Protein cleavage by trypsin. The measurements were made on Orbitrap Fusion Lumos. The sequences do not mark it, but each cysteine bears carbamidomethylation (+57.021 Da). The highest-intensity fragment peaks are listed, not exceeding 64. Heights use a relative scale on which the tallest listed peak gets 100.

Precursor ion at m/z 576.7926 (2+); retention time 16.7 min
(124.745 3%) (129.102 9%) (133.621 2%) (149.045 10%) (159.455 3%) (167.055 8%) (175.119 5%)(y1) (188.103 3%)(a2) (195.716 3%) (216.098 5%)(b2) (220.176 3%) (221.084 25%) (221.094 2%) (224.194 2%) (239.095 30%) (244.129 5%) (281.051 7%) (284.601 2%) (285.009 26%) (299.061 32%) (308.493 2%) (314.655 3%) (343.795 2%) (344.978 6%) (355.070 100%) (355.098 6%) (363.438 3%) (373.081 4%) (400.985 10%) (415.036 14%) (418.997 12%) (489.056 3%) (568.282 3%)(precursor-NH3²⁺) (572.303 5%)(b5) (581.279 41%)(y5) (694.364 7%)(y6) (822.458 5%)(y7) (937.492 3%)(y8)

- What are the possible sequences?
  NTDKLPGHDR - 0.99

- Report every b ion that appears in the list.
  b2 and b5.